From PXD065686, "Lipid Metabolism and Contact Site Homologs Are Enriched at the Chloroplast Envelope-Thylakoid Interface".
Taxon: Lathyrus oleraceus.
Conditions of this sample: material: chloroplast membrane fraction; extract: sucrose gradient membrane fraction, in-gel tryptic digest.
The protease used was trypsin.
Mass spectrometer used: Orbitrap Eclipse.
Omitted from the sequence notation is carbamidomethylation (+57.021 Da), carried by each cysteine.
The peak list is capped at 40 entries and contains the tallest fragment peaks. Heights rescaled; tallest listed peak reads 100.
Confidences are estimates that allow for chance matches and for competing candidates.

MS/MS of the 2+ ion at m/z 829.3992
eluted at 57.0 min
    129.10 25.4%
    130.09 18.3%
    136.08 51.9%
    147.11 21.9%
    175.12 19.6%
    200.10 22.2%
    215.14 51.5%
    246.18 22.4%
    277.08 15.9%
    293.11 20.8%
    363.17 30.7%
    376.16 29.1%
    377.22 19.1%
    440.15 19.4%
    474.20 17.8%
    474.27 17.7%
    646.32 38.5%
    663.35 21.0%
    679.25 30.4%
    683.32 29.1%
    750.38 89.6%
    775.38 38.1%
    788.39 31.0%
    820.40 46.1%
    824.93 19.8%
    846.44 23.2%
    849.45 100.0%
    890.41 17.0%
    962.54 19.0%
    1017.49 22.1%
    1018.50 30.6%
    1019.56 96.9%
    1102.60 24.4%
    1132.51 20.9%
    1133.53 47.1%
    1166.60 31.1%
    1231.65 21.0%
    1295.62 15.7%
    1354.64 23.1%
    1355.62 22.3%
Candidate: QAYEM[Oxidation]GLVSSAQMVK - 99%
Mods: oxidation on M5; Formula: C70H116N18O24S2; Error: -0.8 ppm; Intensity explained: 65%; Backbone bonds with an ion: 11 of 14; Species: Pisum sativum; Measured neutral mass: 1656.784 Da
Ions assigned:
849.45,y_8
1019.56,y_10
750.38,y_7
136.08,imm(Y)
820.40,precursor-18(2+)
646.32,y_6-17
1166.60,y_11
363.17,b_3
679.25,b_6-17
129.10,y_1-18
1102.60,y_11-64
246.18,y_2
200.10,b_2
147.11,y_1
663.35,y_6
293.11,internal YE
440.15,internal YEM[Oxidation]
377.22,y_3
962.54,y_9
130.09,y_1-17
474.20,b_4-18
890.41,b_8-18
277.08,internal EM[Oxidation]
1295.62,y_12